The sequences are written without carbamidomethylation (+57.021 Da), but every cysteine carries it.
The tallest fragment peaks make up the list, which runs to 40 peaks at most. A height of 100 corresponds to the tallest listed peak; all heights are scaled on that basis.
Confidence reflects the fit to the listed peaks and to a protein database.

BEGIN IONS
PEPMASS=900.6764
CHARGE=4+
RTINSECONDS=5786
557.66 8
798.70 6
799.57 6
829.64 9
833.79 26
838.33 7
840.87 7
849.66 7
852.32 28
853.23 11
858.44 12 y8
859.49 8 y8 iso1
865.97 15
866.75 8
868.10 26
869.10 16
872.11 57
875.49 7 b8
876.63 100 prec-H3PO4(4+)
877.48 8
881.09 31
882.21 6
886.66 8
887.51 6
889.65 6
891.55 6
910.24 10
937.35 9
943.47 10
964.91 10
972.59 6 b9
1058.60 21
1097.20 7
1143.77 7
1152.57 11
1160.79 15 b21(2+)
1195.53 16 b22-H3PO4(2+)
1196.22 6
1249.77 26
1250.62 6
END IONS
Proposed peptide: VAEFNNVTPLSEEEVTSVKDMS(+79.97)PSAETEAPLAK
Match probability: 60%
Next best: VAEFNNVTPLS(+79.97)EEEVTSVKDMSPSAETEAPLAK, 5%; VAEFNNVTPLSEEEVTSVKDMSPS(+79.97)AETEAPLAK, 5%; VAEFNNVT(+79.97)PLSEEEVTSVKDMSPSAETEAPLAK, 5%
Same sequence; the site is what is uncertain.

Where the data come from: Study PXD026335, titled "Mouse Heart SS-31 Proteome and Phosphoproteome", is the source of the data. organism=Mus musculus. The sample: material: heart; extract: phosphopeptide enrichment (Fe-IMAC); method: LTQ Orbitrap Velos, CID ion trap MS/MS. The digest was prepared with trypsin. Ion dissociation was performed by CID. The fragment scans are low resolution (about ±0.5 m/z).